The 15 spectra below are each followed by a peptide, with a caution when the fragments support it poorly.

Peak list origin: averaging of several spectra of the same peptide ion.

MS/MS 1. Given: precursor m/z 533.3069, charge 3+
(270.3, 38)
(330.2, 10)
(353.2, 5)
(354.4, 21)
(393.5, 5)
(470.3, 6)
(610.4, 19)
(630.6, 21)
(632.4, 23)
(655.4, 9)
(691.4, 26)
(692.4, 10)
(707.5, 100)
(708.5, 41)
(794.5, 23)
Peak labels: 270.3 = y5²⁺; 610.4 = y6 +A; 707.5 = y7 +P; 354.4 = y7²⁺; 794.5 = y8 +S; 630.6 = y13²⁺; 691.4 = b7; 692.4 = b7 13C; 708.5 = y7 13C
ID: QLPPPASLSPAPLPGR
Confidence in the match: good, 90%
Could also be: none

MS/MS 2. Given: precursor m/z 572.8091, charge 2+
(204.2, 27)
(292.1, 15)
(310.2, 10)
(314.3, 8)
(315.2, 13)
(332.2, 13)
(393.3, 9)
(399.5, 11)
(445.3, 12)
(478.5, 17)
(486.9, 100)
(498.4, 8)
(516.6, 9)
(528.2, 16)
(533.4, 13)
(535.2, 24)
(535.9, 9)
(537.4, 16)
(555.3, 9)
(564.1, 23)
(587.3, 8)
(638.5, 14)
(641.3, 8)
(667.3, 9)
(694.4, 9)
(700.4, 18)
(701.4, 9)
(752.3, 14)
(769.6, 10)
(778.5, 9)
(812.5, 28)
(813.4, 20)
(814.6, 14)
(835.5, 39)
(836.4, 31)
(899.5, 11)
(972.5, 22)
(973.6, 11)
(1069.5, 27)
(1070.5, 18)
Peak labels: 204.2 = y2 +GK; 332.2 = y3 +Q; 445.3 = y4 +L; 778.5 = y7 +GYL; 835.5 = y8 +G; 972.5 = y9 +H; 486.9 = y9²⁺; 537.4 = y10²⁺ +T; 310.2 = b3 +ATH; 587.3 = b6 +GGY; 700.4 = b7 +L; 315.2 = y3-NH3; 292.1 = b3-H2O; 564.1 = prec-H2O²⁺; 701.4 = b7 13C; 973.6 = y9 13C
ID: ATHGGYLLQGK
Confidence in the match: firm, 99%
Could also be: none

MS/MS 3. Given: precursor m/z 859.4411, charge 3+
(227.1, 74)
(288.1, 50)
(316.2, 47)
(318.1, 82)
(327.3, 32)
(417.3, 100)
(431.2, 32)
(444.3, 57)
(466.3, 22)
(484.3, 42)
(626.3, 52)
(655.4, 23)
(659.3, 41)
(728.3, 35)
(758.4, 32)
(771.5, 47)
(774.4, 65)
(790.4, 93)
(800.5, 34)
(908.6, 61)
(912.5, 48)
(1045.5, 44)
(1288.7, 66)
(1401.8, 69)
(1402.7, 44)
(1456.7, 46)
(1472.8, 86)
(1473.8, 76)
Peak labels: 908.6 = y8; 1045.5 = y9 +H; 1401.8 = y12 +LNE; 1472.8 = y13 +A; 431.2 = b4; 1288.7 = y11 or b12; 1473.8 = y13 13C
ID: DTDVPYSNIVALNEHAAVL(+6)HYTK
Confidence in the match: good, 90%
Could also be: none

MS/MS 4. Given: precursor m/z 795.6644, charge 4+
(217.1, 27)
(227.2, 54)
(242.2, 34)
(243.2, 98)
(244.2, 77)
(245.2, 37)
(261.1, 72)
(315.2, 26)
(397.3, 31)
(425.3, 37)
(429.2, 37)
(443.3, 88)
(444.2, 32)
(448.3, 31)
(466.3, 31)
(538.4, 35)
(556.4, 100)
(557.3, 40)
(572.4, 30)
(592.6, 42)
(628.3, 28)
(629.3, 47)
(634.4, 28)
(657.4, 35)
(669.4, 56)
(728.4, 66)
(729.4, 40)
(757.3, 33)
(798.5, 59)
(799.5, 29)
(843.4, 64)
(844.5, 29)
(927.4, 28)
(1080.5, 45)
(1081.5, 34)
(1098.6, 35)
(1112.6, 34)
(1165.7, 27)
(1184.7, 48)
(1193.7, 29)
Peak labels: 261.1 = y2 +QN; 572.4 = y5 +PTI; 629.3 = y6 +G; 227.2 = b2 +II; 443.3 = b4 +DT; 556.4 = b5 +L; 669.4 = b6 +I; 1112.6 = b11; 243.2 = y2-H2O; 425.3 = b4-H2O; 1165.7 = b12-H2O; 798.5 = b7 or b16²⁺; 444.2 = b4 13C; 557.3 = b5 13C
ID: IIDTLIEAGADALELGIPFSDPLADGPTIQN
Confidence in the match: good, 90%
Could also be: none

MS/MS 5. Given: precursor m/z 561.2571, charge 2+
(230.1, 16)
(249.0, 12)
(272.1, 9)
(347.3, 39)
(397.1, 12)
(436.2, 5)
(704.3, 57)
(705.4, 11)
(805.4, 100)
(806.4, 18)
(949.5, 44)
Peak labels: 347.3 = y3 +TAR; 704.3 = y6 +EDL; 805.4 = y7 +T; 949.5 = y9 +GS; 230.1 = b3 +GN(deam)G; 705.4 = y6 13C; 806.4 = y7 13C
ID: GN(deam)GSTEDLTAR
Confidence in the match: firm, 99%
Could also be: none

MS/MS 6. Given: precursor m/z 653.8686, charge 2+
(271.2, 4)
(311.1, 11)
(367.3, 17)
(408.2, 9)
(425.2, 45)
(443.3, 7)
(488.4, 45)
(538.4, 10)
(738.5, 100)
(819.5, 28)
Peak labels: 488.4 = y4; 738.5 = y6 +LH; 819.5 = b7
ID: Q(pyro)LMNVLHVITR
Confidence in the match: tentative, 60%
Could also be: none

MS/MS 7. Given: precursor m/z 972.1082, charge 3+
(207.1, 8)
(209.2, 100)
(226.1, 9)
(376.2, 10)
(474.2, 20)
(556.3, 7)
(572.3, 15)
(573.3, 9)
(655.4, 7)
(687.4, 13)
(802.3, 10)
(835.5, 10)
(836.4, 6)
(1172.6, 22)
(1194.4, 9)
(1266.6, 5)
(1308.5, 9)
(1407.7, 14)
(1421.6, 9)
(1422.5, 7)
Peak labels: 376.2 = y4; 572.3 = y6 +VP; 687.4 = y7 +D; 802.3 = y8 +D; 1172.6 = y11 +LAW; 655.4 = y12²⁺ +H; 556.3 = b5; 1194.4 = b11; 1308.5 = b12 +N; 1421.6 = b13 +I; 209.2 = a2; 1422.5 = b13 13C
ID: HVFN(deam)GMGYDGDNISPHLAWDDVPAGTK
Confidence in the match: good, 85%
Could also be: none

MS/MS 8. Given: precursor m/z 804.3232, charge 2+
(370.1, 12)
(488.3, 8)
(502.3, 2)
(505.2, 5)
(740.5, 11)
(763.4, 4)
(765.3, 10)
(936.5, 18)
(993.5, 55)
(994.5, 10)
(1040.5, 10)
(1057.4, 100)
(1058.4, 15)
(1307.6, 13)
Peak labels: 1057.4 = y10; 1307.6 = y12 +SY; 1040.5 = y10-NH3; 370.1 = b4-H2O; 1058.4 = y10 13C
ID: GENSYGGNGDM(ox)TYAR
Confidence in the match: tentative, 60%
Could also be: none

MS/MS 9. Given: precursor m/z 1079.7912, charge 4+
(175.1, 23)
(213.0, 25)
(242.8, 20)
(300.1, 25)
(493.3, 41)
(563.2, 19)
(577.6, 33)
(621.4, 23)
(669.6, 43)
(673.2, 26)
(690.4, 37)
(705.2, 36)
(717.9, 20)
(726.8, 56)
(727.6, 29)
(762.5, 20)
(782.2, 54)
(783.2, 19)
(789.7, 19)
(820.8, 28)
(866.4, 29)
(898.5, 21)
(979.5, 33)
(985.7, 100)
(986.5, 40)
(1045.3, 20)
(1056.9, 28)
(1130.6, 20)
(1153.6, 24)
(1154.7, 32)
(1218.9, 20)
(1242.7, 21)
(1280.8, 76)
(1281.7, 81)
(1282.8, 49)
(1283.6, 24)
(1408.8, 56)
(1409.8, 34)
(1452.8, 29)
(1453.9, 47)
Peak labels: 175.1 = y1 +R; 690.4 = y6; 985.7 = y9 +PVV; 493.3 = y9²⁺; 1153.6 = y11 +PA; 577.6 = y11²⁺; 1452.8 = y14 +PDS; 762.5 = y15²⁺ +A; 898.5 = b9; 669.6 = b13²⁺; 1408.8 = b14 +A; 705.2 = b14²⁺; 1045.3 = b20²⁺; 986.5 = y9 13C; 1409.8 = b14 13C
ID: ALSKPVSTNPENVAPQTPEQNAIADGYAPDSPAPVVQQTSAR
Confidence in the match: good, 90%
Could also be: none

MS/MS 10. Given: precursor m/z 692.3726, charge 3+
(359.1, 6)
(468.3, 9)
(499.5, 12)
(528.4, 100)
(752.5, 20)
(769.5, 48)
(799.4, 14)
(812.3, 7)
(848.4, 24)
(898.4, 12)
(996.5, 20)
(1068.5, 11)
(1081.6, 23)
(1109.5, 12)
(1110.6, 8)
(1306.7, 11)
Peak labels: 528.4 = y5; 769.5 = y7 +IQ; 898.4 = y8 +E; 1109.5 = y10 +NP; 1306.7 = b12; 752.5 = y7-NH3; 1110.6 = y10 13C
ID: LTPLGHFTVNPEIQPGAQR
Confidence in the match: tentative, 60%
Could also be: none

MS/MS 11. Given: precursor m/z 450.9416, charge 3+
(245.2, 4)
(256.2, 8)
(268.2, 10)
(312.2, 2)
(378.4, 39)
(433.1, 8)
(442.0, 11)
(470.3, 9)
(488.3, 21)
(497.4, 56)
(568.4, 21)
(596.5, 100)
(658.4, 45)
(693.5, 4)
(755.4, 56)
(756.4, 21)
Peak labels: 488.3 = y4; 658.4 = y6 +VA; 755.4 = y7 +P; 378.4 = y7²⁺; 497.4 = b5; 596.5 = b6 +V; 693.5 = b7 +P; 470.3 = y4-H2O; 568.4 = a6; 756.4 = y7 13C
ID: KLLAAVPVAEPSR
Confidence in the match: good, 90%
Could also be: none

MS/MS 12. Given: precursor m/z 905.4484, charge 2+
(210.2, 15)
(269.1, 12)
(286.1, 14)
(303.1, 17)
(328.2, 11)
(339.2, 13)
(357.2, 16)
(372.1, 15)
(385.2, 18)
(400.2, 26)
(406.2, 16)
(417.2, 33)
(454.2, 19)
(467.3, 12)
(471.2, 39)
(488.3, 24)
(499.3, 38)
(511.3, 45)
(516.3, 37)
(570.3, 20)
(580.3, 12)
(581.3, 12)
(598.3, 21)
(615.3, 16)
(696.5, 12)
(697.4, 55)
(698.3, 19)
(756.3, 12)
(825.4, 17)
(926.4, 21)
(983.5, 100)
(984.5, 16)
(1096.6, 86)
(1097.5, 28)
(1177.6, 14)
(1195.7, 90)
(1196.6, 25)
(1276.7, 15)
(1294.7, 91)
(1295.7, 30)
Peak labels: 1096.6 = y10; 1195.7 = y11 +V; 1294.7 = y12 +V; 303.1 = b3 +MGN; 417.2 = b4 +N; 516.3 = b5 +V; 615.3 = b6 +V; 1177.6 = y11-H2O; 1276.7 = y12-H2O; 286.1 = b3-NH3; 400.2 = b4-NH3; 499.3 = b5-NH3; 598.3 = b6-NH3; 696.5 = b7-H2O; 488.3 = a5; 697.4 = b7-NH3 or y13²⁺; 1097.5 = y10 13C; 1196.6 = y11 13C; 1295.7 = y12 13C
ID: MGNNVVVL(+6)GTQWGDEGK
Confidence in the match: good, 90%
Could also be: none

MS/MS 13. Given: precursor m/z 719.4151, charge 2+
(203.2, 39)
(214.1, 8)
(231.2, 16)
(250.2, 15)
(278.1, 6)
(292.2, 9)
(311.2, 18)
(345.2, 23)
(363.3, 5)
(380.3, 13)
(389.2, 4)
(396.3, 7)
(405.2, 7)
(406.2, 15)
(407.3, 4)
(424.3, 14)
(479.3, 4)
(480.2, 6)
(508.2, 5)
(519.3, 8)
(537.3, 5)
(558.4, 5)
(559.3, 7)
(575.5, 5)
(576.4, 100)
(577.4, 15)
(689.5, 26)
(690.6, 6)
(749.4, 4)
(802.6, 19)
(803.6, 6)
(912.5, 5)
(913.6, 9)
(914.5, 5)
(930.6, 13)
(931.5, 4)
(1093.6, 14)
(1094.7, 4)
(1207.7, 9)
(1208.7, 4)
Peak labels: 380.3 = y3 +NL(+6)K; 479.3 = y4 +V; 576.4 = y5 +P; 689.5 = y6 +I; 802.6 = y7 +L; 930.6 = y8 +Q; 1093.6 = y9 +Y; 1207.7 = y10 +N; 231.2 = b2 +MV; 345.2 = b3 +N; 508.2 = b4 +Y; 749.4 = b6 +QL; 363.3 = y3-NH3; 558.4 = y5-H2O; 559.3 = y5-NH3; 912.5 = y8-H2O; 913.6 = y8-NH3; 214.1 = b2-NH3; 203.2 = a2; 480.2 = a4; 577.4 = y5 13C; 690.6 = y6 13C; 803.6 = y7 13C; 914.5 = y8-NH3 13C; 1094.7 = y9 13C; 1208.7 = y10 13C
ID: MVNYQLIPVNL(+6)K
Confidence in the match: firm, 99%
Could also be: none

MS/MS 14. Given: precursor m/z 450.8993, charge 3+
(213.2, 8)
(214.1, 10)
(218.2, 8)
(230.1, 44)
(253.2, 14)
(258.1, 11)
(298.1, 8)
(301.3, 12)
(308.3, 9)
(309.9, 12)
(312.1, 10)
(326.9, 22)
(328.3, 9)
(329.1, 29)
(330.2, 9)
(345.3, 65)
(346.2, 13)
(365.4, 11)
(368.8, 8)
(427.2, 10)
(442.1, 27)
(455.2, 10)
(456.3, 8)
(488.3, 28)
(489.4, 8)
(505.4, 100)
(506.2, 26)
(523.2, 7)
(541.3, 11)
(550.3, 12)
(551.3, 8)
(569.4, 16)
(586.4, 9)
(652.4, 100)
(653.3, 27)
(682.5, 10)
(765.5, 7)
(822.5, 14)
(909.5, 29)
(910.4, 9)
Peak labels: 345.3 = y3 +GLR; 505.4 = y4 +C(cam); 253.2 = y4²⁺; 652.4 = y5 +F; 765.5 = y6 +L; 822.5 = y7 +G; 909.5 = y8 +S; 455.2 = y8²⁺; 230.1 = b2 +NN(deam); 329.1 = b3 +V; 586.4 = b6 +LSG; 488.3 = y4-NH3; 312.1 = b3-NH3; 523.2 = b10-H2O²⁺; 301.3 = a3; 489.4 = y4-NH3 13C; 506.2 = y4 13C; 653.3 = y5 13C; 910.4 = y8 13C
ID: NN(deam)VLSGLFC(cam)GLR
Confidence in the match: fair, 70%
Could also be: N(deam)NVLSGLFC(cam)GLR, speculative, 25%
The fragments leave the site open.

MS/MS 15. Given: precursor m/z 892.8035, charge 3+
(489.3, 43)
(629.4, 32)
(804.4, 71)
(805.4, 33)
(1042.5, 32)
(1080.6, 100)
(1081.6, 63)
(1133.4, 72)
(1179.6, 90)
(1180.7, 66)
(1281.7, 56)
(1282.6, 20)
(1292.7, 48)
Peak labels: 489.3 = y4; 804.4 = y7 +ALM; 1080.6 = y9 +FE; 1179.6 = y10 +V; 1292.7 = y11 +I; 805.4 = y7 13C; 1081.6 = y9 13C; 1180.7 = y10 13C
ID: KAMVQGITQNNAQIVFEALMSNLR
Confidence in the match: tentative, 60%
Could also be: none

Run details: Origin (species): Escherichia coli. Spectra were acquired by HCD fragmentation. Fragment m/z values are accurate only to about 0.5.